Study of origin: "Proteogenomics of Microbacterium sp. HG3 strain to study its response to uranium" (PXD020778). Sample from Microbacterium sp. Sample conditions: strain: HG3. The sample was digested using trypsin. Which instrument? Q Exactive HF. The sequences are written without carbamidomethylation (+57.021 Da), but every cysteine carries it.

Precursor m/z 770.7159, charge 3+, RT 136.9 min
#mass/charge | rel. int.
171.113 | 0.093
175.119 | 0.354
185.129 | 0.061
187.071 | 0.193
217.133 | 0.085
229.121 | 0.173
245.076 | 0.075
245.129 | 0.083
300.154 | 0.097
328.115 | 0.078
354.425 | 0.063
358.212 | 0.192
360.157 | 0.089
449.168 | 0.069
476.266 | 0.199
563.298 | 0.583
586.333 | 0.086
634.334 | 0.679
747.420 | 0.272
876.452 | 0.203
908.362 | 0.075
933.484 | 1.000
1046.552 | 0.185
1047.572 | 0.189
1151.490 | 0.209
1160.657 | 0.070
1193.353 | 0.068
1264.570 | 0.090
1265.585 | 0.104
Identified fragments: 175.119 [y1 +R], 476.266 [y4 +AMV], 563.298 [y5 +S], 634.334 [y6 +A], 747.420 [y7 +L], 933.484 [y9 +GE], 229.121 [b2 +ID], 1151.490 [b10], 1264.570 [b11 +L], 171.113 [int. IG], 185.129 [int. LA], 187.071 [int. GE], 217.133 [int. PF-CO], 245.076 [int. DE], 245.129 [int. PF], 300.154 [int. IGE], 358.212 [int. PFL], 360.157 [int. DPF], 449.168 [int. FGED]
Best match: IDETFGEDPFLIGELASAMVR
How sure: 99%
PTMs: none
Calculated monoisotopic mass: 2309.1249 Da
Mass error: +0.4 ppm
Share of listed intensity explained: 80%
Bond coverage: 9 of 20
Observed mass: 2309.126 Da
Order not fixed by the main ion series: I1-D2, E3-F10, G13-E14, A18-V20